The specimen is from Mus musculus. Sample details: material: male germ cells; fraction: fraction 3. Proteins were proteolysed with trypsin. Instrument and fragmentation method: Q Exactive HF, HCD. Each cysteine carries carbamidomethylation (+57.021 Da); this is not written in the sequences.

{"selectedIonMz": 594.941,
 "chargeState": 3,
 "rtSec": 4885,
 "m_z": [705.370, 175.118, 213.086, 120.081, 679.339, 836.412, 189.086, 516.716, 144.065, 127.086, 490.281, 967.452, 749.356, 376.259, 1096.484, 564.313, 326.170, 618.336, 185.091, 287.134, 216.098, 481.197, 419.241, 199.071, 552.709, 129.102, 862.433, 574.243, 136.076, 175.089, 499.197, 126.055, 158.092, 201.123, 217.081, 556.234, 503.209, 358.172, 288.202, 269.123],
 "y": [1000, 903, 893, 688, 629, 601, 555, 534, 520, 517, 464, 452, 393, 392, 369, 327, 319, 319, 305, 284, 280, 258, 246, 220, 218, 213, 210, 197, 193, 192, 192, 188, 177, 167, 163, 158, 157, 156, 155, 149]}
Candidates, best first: {"DTSGAAALEMMSQAMIR": "99%"}
Mods: none; Molecular formula: C71H123N21O26S3; Calculated monoisotopic mass: 1781.8110 Da; Share of listed intensity explained: 48%; Backbone bonds with an ion: 12 of 16; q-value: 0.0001; Source protein: RNA polymerase II-associated factor 1 homolog (Paf1, Q8K2T8); Protein positions: 231-247; Taxon: Mus musculus
Peak assignments:
- y1, 175.118
- y2, 288.202
- y3, 419.241
- y4, 490.281
- y5, 618.336
- y6, 705.370
- y7, 836.412
- y8, 967.452
- y9, 1096.484
- b2, 217.081
- b6, 503.209
- b7, 574.243
- y1-NH3, 158.092
- b2-H2O, 199.071
- b7-H2O, 556.234
- a2, 189.086
- SQ internal, 216.098
- SQA-H2O internal, 269.123
- SQA internal, 287.134